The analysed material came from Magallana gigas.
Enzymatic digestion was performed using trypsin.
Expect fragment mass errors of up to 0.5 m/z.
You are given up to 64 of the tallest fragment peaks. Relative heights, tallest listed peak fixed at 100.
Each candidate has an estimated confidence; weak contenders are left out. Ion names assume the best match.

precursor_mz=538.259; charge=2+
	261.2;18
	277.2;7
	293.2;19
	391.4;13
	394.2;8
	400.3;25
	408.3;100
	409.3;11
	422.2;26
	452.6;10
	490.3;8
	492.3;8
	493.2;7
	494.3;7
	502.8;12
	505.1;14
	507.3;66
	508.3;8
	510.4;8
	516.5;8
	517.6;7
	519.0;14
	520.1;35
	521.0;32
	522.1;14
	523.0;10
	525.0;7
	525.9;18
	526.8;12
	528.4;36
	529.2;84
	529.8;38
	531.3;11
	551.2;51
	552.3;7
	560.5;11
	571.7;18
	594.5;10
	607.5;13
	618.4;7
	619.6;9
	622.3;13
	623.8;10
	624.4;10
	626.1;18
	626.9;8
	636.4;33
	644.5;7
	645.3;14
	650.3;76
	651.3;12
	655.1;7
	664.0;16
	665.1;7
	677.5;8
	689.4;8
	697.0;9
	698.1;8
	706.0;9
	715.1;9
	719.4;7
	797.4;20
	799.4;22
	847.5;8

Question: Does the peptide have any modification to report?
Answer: No modification to report.

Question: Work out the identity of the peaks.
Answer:
  408.3 y3
  529.2 precursor-H2O^2
  650.3 b5-H2O
  507.3 y4
  636.4 y5
  422.2 b3-H2O
  400.3 y6^2
  799.4 y6
  797.4 b6-H2O
  261.2 y2
  651.3 b5-H2O iso1
  409.3 y3 iso1
  490.3 y4-NH3
  508.3 y4 iso1
  618.4 y5-H2O
  277.2 b2

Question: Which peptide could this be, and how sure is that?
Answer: EFYEVFNK (99%)